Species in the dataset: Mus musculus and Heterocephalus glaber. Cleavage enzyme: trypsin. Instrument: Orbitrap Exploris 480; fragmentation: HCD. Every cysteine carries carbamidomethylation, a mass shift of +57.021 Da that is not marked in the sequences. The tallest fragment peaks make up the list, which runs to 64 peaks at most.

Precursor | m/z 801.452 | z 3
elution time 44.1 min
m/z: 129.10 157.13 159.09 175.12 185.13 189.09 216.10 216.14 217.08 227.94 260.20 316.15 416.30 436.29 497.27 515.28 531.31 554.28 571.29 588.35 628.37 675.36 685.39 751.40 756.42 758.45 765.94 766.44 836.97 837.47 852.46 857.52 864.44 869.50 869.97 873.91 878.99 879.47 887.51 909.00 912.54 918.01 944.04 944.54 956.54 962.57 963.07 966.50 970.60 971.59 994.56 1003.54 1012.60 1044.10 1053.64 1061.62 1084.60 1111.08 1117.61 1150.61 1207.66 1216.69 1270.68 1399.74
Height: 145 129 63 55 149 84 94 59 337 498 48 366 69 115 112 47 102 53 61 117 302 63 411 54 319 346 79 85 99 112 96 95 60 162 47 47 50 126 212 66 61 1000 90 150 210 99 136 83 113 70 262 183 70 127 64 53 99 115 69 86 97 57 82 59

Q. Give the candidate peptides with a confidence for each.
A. SEVVTLTAAGKEVM[Oxidation]LVGIGDKIR
Chance of being right: 99%

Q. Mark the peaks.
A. b3 = 316.15, y7 = 758.45, b2 = 217.08, y19^2 = 994.56, y17^2 = 887.51, y18^2 M+1 = 944.54, y20^2 = 1044.10, y5 = 588.35, y9 = 970.60, y16^2 M+1 = 837.47, y4 = 531.31, y16^2 = 836.97, y8 = 857.52, y18^2 = 944.04, y14^2 M+1 = 766.44, a2 = 189.09, y14^2 = 765.94, y3 = 416.30, y10-64 = 1053.64, y11 = 1216.69, y1 = 175.12, y17-17^2 = 878.99
Probable co-eluting peptide: LASQGNPPLKEWQSLAGPPSSKL (3+, m/z 802.43): b2 = 185.13, y2 = 260.20, b6 = 571.29, y6 = 628.37, y7 = 685.39, y8 = 756.42, y10 = 956.54, y11 = 1084.60, y12 = 1270.68